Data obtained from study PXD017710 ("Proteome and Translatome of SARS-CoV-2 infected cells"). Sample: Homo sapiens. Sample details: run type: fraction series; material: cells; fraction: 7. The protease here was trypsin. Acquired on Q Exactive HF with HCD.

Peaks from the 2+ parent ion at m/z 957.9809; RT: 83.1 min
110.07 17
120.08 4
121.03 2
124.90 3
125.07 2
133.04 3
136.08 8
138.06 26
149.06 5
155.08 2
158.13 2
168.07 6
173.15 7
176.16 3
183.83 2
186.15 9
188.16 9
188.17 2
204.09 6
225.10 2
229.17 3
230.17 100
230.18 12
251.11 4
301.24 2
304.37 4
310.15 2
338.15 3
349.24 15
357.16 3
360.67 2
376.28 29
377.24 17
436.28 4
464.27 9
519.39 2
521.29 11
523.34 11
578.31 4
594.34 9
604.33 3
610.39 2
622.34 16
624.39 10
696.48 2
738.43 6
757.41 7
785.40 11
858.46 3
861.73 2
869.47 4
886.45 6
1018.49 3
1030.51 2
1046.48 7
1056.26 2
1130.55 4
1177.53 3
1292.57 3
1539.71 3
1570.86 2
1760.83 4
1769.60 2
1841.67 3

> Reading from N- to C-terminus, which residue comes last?
Lysine (K).

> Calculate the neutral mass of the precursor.
The value is 1913.947 Da, the product of (m/z − 1.00728) and 2.

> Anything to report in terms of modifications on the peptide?
Yes. Reportable: a TMT 6/10/11-plex tag on the N-terminus, carbamidomethylation on C7 and a TMT 6/10/11-plex tag on K12.

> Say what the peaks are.
y1 +K(+229.16) (376.28); y2 +F (523.34); y3 +T (624.39); y4 +N (738.43); y5 +M (869.47); y7 +TC(+57.02) (1130.55); b1 +(+229.16)-F (377.24); b2 +S (464.27); b3 +G (521.29); b4 +T (622.34); b5 +Y (785.40); b6 +T (886.45); b7 +C(+57.02) (1046.48); b8 +M (1177.53); b4-H2O (604.33); a1 (349.24); a2 (436.28); a4 (594.34); a5 (757.41); a6 (858.46); a7 (1018.49); immonium F (120.08); immonium C(cam) (133.04); immonium Y (136.08); intact tag (230.17)

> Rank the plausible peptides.
(+229.16)-FSGTYTC(+57.02)MNTFK(+229.16) (prob. 99%)

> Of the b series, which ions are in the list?
b1, b2, b3, b4, b5, b6, b7 and b8.

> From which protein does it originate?
Short-chain dehydrogenase/reductase 3 (DHRS3, O75911), residues 288 to 299.

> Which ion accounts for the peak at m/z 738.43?
Assignment for m/z 738.43: y4, i.e. the last 4 residues (NTFK), charge 1+.